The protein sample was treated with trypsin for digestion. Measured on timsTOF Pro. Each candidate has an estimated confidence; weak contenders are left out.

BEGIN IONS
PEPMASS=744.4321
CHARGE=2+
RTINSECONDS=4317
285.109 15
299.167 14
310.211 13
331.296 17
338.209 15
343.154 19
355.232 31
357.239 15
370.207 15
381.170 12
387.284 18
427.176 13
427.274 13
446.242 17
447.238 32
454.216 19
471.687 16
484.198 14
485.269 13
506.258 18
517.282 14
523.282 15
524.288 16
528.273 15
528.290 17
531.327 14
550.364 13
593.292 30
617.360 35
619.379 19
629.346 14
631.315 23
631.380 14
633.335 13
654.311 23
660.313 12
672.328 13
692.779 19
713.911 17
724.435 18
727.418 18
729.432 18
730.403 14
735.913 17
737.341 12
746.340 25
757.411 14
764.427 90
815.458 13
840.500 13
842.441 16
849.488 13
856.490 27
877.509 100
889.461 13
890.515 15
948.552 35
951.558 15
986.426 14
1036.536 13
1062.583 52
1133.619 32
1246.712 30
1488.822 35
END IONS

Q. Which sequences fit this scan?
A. LQLANALFVQSGVK, probability 99%

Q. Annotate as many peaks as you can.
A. 877.509 [y(8)], 764.427 [y(7)], 1062.583 [y(10)], 617.360 [y(6)], 948.552 [y(9)], 1133.619 [y(11)], 355.232 [b(3)], 1246.712 [y(12)], 724.435 [b(7)], 735.913 [p-NH3 2+], 338.209 [b(3)-NH3], 370.207 [internal LANA], 523.282 [b(5)-NH3]

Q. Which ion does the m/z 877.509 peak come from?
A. You are looking at y(8) at m/z 877.509, which corresponds to the last 8 residues (LFVQSGVK), charge 1+.

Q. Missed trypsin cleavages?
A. None present.

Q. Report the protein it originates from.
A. Serpin peptidase inhibitor, clade E (nexin, plasminogen activator inhibitor type 1), member 3 (A0A8C1XTR8, Cyprinus carpio), residues 107 to 120 (shared; other genes: 8).